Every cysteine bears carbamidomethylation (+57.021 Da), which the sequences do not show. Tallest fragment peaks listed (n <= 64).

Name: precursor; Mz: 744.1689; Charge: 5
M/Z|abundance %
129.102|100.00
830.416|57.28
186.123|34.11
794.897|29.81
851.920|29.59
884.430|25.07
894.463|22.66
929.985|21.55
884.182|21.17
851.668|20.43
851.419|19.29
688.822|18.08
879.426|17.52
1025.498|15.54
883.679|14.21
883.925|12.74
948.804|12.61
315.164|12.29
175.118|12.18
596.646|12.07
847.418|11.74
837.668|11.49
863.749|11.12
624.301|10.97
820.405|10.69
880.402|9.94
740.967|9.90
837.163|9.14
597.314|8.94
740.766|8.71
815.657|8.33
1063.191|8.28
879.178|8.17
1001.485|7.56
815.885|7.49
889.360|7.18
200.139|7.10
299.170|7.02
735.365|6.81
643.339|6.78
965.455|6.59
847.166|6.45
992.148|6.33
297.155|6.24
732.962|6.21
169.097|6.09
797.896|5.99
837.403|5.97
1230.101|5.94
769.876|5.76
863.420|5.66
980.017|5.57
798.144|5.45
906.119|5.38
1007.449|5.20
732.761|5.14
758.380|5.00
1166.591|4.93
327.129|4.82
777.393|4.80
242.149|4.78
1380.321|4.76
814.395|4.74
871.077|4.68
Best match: GKEGSALTEGAKEEGGEEVAKAVLEQEETAAASRER, secure, 99%
Modified residues: none
Chemical formula: C152H254N46O62
Monoisotopic mass: 3715.8137 Da
Precursor error: -1.5 ppm
Matched intensity: 49%
Cleavages seen: 20 of 35
Protein's organism: Homo sapiens
Measured neutral mass: 3715.808 Da
Assigned peaks:
169.097	b2-17
175.118	y1
186.123	b2
200.139	internal AK
297.155	b3-18
315.164	b3
596.646	y16^3
624.301	y11^2
643.339	b7
688.822	y12^2
732.761	y35^5
732.962	y35^5+i
740.766	precursor-17^5
740.967	precursor-17^5+i
758.380	y21^3
777.393	y22^3
794.897	y14^2
815.885	b17^2
820.405	y23^3
830.416	y15^2
863.420	y24^3
863.749	y24^3+i
880.402	b18^2
894.463	y16^2
906.119	y25^3
929.985	y17^2
948.804	y27^3
965.455	b20^2
1001.485	b11
1025.498	y29^3
1063.191	y30^3
1230.101	y23^2

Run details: Biological source: Homo sapiens. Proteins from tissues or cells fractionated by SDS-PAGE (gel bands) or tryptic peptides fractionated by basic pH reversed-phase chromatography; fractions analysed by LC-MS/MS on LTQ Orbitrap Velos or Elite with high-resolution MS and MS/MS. Digestion: trypsin. These are HCD spectra.